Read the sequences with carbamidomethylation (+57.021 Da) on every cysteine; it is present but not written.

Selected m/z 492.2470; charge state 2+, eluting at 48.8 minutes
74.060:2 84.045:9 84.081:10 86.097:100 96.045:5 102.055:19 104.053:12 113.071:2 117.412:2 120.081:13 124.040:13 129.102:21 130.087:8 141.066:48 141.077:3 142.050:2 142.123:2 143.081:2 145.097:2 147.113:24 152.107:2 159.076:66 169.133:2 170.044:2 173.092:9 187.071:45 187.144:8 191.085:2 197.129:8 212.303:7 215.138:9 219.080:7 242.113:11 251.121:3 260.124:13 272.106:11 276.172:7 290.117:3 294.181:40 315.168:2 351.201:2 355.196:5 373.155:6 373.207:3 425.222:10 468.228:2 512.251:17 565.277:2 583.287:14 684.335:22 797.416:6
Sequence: GELTASMFK
Assignment confidence: firm
Close rivals: n/a
Molecular formula: C43H70N10O14S; Precursor neutral mass: 982.479 Da; Order not fixed by the main ion series: G1-E2
Annotation: 147.113 y1, 294.181 y2, 425.222 y3, 512.251 y4, 583.287 y5, 684.335 y6, 797.416 y7, 187.071 b2, 129.102 y1-H2O, 130.087 y1-NH3, 276.172 y2-H2O, 565.277 y5-H2O, 159.076 a2, 145.097 int TA-CO, 173.092 int TA, 187.144 int LT-CO, 191.085 int SM-CO, 197.129 int LT-H2O, 215.138 int LT, 219.080 int SM, 242.113 int TAS-H2O, 260.124 int TAS, 272.106 int ASM-H2O, 290.117 int ASM, 373.207 int LTAS, 74.060 immonium T, 84.045 immonium E-H2O, 84.081 immonium K-NH3, 86.097 immonium L/I, 102.055 immonium E, 104.053 immonium M, 120.081 immonium F

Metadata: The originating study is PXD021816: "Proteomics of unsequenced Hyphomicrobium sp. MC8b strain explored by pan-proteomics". Source organism: Hyphomicrobium sp. MC8b. Sample details: strain: MC8b; material: cells; medium: mineral minimal medium; time: exponential phase; genome: PRJEB40967. Cleaved with trypsin. Data were collected on Q Exactive HF.